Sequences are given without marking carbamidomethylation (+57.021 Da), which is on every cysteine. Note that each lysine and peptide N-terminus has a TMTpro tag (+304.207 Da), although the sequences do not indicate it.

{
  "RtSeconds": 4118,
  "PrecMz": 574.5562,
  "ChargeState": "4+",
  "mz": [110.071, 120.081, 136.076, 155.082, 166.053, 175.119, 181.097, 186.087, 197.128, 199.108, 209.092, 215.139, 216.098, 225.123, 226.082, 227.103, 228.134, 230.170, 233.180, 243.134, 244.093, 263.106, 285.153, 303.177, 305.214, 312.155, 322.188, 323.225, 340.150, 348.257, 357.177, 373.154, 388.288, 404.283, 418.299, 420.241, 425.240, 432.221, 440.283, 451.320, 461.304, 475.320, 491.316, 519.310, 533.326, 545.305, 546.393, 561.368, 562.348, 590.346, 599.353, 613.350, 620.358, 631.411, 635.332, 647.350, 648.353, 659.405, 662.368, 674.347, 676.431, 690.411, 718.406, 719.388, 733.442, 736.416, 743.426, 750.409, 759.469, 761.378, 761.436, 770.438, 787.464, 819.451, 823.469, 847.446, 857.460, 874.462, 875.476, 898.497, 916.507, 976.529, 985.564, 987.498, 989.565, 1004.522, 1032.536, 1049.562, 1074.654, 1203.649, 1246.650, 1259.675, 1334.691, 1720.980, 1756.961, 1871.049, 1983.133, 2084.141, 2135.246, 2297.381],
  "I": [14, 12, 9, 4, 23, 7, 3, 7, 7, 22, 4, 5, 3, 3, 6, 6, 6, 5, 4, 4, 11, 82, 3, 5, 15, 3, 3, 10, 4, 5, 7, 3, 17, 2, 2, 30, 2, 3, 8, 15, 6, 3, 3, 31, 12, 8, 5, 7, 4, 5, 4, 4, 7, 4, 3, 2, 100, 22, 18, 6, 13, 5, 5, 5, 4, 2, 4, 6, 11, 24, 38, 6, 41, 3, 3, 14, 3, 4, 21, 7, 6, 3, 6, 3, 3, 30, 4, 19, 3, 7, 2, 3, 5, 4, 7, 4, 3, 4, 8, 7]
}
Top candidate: DVELNELEPEKQPM(+15.99) [high, 99%]
Modifications: oxidation on M14 | Monoisotopic mass: 2294.1961 Da | Share of listed intensity explained: 60% | Cleavages seen: 10 of 13 | Measured neutral mass: 2294.196 Da | Peptide ends: one end was not made by the enzyme
Assignments:
* 648.353 = b3
* 263.106 = y2
* 787.464 = internal-PEKQ
* 761.436 = b4
* 519.310 = b2
* 420.241 = b1
* 1004.522 = b6
* 166.053 = y1
* 199.108 = y2-CH4SO
* 659.405 = internal-PEK
* 875.476 = b5
* 1049.562 = y6
* 305.214 = tag ion
* 244.093 = internal-NE
* 759.469 = y4-CH4SO
* 620.358 = a3
* 561.368 = internal-KQ
* 357.177 = internal-ELN
* 227.103 = internal-EP
* 985.564 = y6-CH4SO
* 228.134 = internal-LN
* 226.082 = internal-NE-H2O
* 690.411 = internal-EKQ
* 215.139 = internal-EL-CO
* 1032.536 = y6-NH3
* 743.426 = b4-H2O
* 243.134 = internal-EL
* 733.442 = a4
* 562.348 = internal-EK
* 209.092 = internal-EP-H2O
* 987.498 = b6-NH3
* 216.098 = internal-NE-CO
* 491.316 = a2
* 373.154 = y3-H2O
* 823.469 = y4
* 225.123 = internal-EL-H2O
* 976.529 = a6
* 1246.650 = b8

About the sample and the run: The sample derives from Rattus norvegicus. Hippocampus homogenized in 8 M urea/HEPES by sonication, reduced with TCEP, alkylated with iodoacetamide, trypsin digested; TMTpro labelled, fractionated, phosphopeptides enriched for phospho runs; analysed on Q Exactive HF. Experimental condition: material: hippocampus; time: aged (70 weeks old at start); tmt mix: ethanol gavage and water gavage rats; fraction: 10. Enzyme: trypsin. Measured on Q Exactive HF.